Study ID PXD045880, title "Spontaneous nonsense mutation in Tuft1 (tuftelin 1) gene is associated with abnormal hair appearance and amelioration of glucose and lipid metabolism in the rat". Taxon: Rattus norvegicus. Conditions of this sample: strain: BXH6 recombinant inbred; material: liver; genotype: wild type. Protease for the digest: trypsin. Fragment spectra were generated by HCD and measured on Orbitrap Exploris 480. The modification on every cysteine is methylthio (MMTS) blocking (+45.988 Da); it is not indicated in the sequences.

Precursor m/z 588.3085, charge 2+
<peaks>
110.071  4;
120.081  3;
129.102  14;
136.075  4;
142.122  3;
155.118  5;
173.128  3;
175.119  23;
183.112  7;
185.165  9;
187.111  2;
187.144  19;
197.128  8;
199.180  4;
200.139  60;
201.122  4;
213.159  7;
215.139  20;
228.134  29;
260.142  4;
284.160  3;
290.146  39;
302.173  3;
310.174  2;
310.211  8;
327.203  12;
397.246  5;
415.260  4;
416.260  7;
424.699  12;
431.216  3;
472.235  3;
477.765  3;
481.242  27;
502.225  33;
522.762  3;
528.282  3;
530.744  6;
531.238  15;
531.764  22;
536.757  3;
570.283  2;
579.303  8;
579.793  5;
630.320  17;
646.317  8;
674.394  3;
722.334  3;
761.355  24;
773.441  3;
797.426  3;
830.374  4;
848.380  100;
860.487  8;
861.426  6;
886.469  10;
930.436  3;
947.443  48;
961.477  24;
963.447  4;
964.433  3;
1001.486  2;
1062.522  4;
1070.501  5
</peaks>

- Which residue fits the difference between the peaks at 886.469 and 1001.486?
  The gap comes to 115.017. The residue that fits is aspartate (D), residue mass 115.027.

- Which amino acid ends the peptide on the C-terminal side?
  Arginine [R].

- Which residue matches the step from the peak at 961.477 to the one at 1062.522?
  The interval measures 101.045 and matches threonine (T), residue mass 101.048.

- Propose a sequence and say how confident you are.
  LTLSMKPDDR - high

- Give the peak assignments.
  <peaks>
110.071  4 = ?;
120.081  3 = ?;
129.102  14 = ?;
136.075  4 = ?;
142.122  3 = ?;
155.118  5 = ?;
173.128  3 = internal LS-CO;
175.119  23 = y1;
183.112  7 = internal LS-H2O;
185.165  9 = ?;
187.111  2 = ?;
187.144  19 = a2;
197.128  8 = b2-H2O;
199.180  4 = ?;
200.139  60 = ?;
201.122  4 = internal LS;
213.159  7 = ?;
215.139  20 = b2;
228.134  29 = ?;
260.142  4 = internal MK;
284.160  3 = internal TLS-H2O;
290.146  39 = y2;
302.173  3 = internal TLS;
310.174  2 = ?;
310.211  8 = b3-H2O;
327.203  12 = ?;
397.246  5 = b4-H2O;
415.260  4 = ?;
416.260  7 = ?;
424.699  12 = y7 2+;
431.216  3 = ?;
472.235  3 = y8-H2O 2+;
477.765  3 = ?;
481.242  27 = y8 2+;
502.225  33 = y4;
522.762  3 = y9-H2O 2+;
528.282  3 = b5-H2O;
530.744  6 = ?;
531.238  15 = ?;
531.764  22 = y9 2+;
536.757  3 = ?;
570.283  2 = ?;
579.303  8 = parent-H2O 2+;
579.793  5 = parent-NH3 2+;
630.320  17 = y5;
646.317  8 = ?;
674.394  3 = b6;
722.334  3 = ?;
761.355  24 = y6;
773.441  3 = ?;
797.426  3 = ?;
830.374  4 = y7-H2O;
848.380  100 = ?;
860.487  8 = ?;
861.426  6 = ?;
886.469  10 = b8;
930.436  3 = ?;
947.443  48 = ?;
961.477  24 = y8;
963.447  4 = ?;
964.433  3 = ?;
1001.486  2 = b9;
1062.522  4 = y9;
1070.501  5 = ?
</peaks>